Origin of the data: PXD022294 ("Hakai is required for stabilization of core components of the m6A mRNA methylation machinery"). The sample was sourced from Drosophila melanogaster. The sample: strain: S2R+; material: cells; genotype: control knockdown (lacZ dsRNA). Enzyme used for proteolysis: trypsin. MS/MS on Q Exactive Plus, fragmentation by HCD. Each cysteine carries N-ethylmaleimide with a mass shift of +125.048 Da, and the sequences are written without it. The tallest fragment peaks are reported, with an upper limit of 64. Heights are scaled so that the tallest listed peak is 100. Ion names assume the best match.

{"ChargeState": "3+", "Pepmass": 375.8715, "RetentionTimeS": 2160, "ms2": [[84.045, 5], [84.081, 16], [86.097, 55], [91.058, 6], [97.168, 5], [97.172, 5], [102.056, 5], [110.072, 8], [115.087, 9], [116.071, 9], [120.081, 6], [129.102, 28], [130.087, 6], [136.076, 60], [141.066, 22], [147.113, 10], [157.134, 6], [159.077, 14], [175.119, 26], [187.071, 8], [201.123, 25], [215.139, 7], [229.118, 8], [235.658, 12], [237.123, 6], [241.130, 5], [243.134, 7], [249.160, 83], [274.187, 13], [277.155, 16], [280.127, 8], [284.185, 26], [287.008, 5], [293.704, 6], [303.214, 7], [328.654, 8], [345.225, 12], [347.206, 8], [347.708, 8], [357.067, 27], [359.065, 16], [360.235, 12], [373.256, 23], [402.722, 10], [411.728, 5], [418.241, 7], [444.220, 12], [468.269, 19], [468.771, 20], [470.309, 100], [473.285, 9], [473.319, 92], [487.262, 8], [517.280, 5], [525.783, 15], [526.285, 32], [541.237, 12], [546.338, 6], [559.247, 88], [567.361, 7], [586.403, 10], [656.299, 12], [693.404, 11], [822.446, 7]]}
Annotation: imm. E-H2O = 84.045, imm. E = 102.056, y1 = 175.119, y4++ = 235.658, b2-NH3 = 241.130, y2 = 274.187, b5++ = 280.127, y5++ = 284.185, b6++ = 328.654, y3 = 373.256, b4 = 444.220, y4 = 470.309, b5-H2O = 541.237, b5 = 559.247, y5 = 567.361, b6 = 656.299
Suggested sequence: TRGEDPPVVR
Assignment confidence: 99%
Formula: C47H80N16O16
Precursor mass error: -1.0 ppm
Backbone bonds with an ion: 6 of 9
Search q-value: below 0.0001
Precursor neutral mass: 1124.593 Da
Order not fixed by the main ion series: T1-E4
Probable second peptide in the scan: ADIEFKDRK [z=3] - y1 = 147.113, b2 = 187.071, y2 = 303.214, y3 = 418.241, y4 = 546.338, y5 = 693.404, y6 = 822.446